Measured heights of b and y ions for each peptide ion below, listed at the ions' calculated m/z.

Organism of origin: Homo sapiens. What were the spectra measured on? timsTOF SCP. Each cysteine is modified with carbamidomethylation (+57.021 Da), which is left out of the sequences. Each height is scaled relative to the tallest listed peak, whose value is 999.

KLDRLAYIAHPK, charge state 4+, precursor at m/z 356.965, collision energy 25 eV
357.213 (729) b3
381.224 (567) y3
452.262 (648) y4
513.314 (661) b4
565.346 (432) y5
591.343 (446) b10^2
626.398 (999) b5
697.436 (702) b6
860.499 (486) b7

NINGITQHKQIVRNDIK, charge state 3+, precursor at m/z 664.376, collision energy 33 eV
228.134 (318) b2
260.197 (243) y2
342.177 (635) b3
375.224 (84) y3
399.199 (504) b4
489.267 (691) y4
567.804 (504) b10^2
625.870 (625) y10^2
645.368 (84) y5
740.423 (607) y12^2
744.436 (318) y6
825.476 (224) y14^2
857.520 (495) y7
882.497 (999) y15^2
985.579 (458) y8

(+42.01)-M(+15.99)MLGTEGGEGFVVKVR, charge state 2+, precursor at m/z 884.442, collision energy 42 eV
321.094 (544) b2
402.282 (557) y3
434.178 (211) b3
491.199 (401) b4
592.247 (462) b5
600.419 (999) y5
747.488 (285) y6
778.311 (211) b7
804.509 (326) y7
933.552 (184) y8
964.375 (150) b9
990.573 (598) y9
1047.595 (279) y10
1176.637 (68) y11
1334.706 (150) y13

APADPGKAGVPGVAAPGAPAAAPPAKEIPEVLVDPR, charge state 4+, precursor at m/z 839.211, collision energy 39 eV
240.134 (643) b3
272.172 (903) y2
355.161 (817) b4
383.198 (608) b9^2
452.214 (460) b5
462.761 (417) y8^2
481.259 (174) b11^2
486.267 (547) y4
509.235 (495) b6
509.769 (999) b12^2
519.303 (400) y9^2
559.304 (443) b13^2
594.822 (938) b14^2
599.351 (374) y5
630.341 (799) b15^2
637.330 (348) b7
683.390 (921) y12^2
731.917 (417) y13^2
742.896 (817) b18^2
765.389 (417) b9
780.443 (426) y14^2
791.423 (791) b19^2
826.941 (652) b20^2
827.462 (391) y7
851.480 (730) y16^2
862.460 (87) b21^2
864.457 (730) b10
886.999 (634) y17^2
924.515 (417) y8
935.525 (96) y18^2
971.044 (582) y19^2
999.555 (799) y20^2
1018.532 (330) b12
1030.550 (400) b25^2
1048.081 (235) y21^2
1259.674 (426) b15

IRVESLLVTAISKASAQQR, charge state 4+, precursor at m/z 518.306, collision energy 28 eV
270.192 (252) b2
303.178 (279) y2
349.713 (558) b6^2
369.261 (252) b3
394.722 (468) y7^2
431.236 (447) y3
438.238 (662) y8^2
455.790 (326) b8^2
494.780 (804) y9^2
498.303 (237) b4
502.273 (152) y4
506.314 (300) b9^2
530.299 (552) y10^2
580.823 (999) y11^2
585.336 (310) b5
589.305 (352) y5
630.357 (368) y12^2
660.342 (547) y6
686.899 (436) y13^2
698.420 (694) b6
788.437 (242) y7
811.504 (242) b7
875.469 (195) y8
988.553 (279) y9
1059.591 (242) y10